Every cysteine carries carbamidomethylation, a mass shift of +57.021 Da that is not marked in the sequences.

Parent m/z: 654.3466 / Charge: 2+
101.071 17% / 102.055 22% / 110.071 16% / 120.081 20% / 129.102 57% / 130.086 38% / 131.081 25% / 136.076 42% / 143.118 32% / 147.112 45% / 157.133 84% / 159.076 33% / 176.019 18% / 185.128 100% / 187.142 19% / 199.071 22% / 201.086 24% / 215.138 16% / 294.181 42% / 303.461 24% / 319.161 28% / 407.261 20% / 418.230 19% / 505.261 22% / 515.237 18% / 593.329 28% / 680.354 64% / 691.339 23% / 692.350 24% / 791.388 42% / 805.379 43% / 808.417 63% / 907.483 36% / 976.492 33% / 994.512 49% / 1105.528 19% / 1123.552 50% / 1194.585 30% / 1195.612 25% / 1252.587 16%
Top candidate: LAESVQSGEIFK
Certainty: 0.99
Mass error: +1.3 ppm
Explained intensity: 66%
Bond coverage: 10 of 11
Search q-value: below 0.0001
Organism: Bacillus atrophaeus
Marked peaks: y1 at 147.11; y2 at 294.18; y3 at 407.26; y5 at 593.33; y6 at 680.35; y7 at 808.42; y8 at 907.48; y9 at 994.51; y10 at 1123.55; y11 at 1194.59; b2 at 185.13; y1-H2O at 129.10; y1-NH3 at 130.09; y7-NH3 at 791.39; y9-H2O at 976.49; y10-H2O at 1105.53; a2 at 157.13; int. AE at 201.09; Imm-Q at 101.07; Imm-E at 102.06; Imm-F at 120.08

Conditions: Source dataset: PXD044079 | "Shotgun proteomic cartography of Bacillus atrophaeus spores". Sample from Bacillus atrophaeus ATCC 9372. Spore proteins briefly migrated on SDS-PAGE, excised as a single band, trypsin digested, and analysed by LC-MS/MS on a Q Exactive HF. Experimental condition: strain: ATCC 9372; material: spores; extract: SDS-PAGE single band, trypsin digest. Proteins were proteolysed with trypsin. The spectra were recorded on Q Exactive HF.